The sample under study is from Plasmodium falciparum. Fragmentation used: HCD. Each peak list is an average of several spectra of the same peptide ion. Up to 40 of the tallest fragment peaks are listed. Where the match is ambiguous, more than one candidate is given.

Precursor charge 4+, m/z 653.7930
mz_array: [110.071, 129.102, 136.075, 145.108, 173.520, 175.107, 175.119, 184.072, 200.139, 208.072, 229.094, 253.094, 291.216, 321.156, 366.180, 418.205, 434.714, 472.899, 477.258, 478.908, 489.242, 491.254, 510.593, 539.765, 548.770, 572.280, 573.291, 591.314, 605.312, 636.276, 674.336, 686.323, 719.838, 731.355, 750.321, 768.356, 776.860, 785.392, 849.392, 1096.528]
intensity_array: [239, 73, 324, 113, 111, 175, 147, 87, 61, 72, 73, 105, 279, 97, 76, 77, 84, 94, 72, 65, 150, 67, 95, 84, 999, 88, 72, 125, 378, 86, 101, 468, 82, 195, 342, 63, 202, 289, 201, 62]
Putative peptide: [+144.1021]-YGAHTHGIDIC[+57.0215]S[+79.9663]NIVNM[+15.9949]ANER
Assignment confidence: 98%
Could also be: none found
Intensity explained: 72% | Backbone bonds with an ion: 12 of 20 | Order not shown by the fragments: Y1-H4, H6-G7, C11-I14, N19-E20
Peak annotations: 175.12 = y1 | 418.21 = y3 | 489.24 = y4 | 636.28 = y5 | 750.32 = y6 | 849.39 = y7 | 573.29 = b4 | 674.34 = b5 | 434.71 = b7^2 | 491.25 = b8^2 | 1096.53 = b9 | 548.77 = b9^2 | 366.18 = b9^3 | 605.31 = b10^2 | 572.28 = y5-CH4SO | 686.32 = y6-CH4SO | 785.39 = y7-CH4SO | 539.77 = b9-H2O^2 | 719.84 = b12-H3PO4^2 | 776.86 = b13-H3PO4^2 | 110.07 = imm H | 136.08 = imm Y | 145.11 = intact tag